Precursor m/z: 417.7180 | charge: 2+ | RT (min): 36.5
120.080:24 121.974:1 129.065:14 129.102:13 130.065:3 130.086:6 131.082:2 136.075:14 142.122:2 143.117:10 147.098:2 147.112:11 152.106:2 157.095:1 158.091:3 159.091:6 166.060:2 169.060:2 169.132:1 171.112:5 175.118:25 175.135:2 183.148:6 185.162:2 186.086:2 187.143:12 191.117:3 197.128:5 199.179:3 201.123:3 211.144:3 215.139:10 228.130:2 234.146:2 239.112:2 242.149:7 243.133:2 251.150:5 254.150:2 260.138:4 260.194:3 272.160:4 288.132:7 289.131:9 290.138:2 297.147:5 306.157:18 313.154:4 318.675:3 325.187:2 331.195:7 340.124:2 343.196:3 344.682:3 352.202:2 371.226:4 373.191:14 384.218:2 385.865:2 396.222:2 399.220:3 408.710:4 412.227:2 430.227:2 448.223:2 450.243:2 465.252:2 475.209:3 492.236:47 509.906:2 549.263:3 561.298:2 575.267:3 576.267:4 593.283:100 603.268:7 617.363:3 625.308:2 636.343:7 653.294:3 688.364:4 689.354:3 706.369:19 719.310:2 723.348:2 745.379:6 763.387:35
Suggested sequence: AGLTWMR, very strong, 99%
Modified residues: none
Elemental formula: C37H59N11O9S
Mass error: -0.4 ppm
Backbone bonds with an ion: 6 of 6
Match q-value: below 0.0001
Order not shown by the fragments: none
Fragment annotation:
mz,ion
175.12,y1
306.16,y2
492.24,y3
593.28,y4
297.15,y4++
706.37,y5
763.39,y6
129.07,b2
242.15,b3
343.20,b4
158.09,y1-NH3
289.13,y2-NH3
475.21,y3-NH3
575.27,y4-H2O
344.68,y5-H2O++
745.38,y6-H2O
373.19,y6-H2O++
325.19,b4-H2O
408.71,precursor-H2O++
143.12,int GL-CO
171.11,int GL
187.14,int LT-CO
197.13,int LT-H2O
215.14,int LT
254.15,int GLT-H2O
260.14,int TW-CO
272.16,int GLT
288.13,int TW
159.09,Imm-W

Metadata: Taxonomy: Caenorhabditis elegans. Recorded for this sample: material: embryos; treatment: heat stress (26 °C); extract: GFP-Trap immunoprecipitation. The enzyme used for digestion was trypsin. Run on Orbitrap Exploris 480, fragmented with HCD.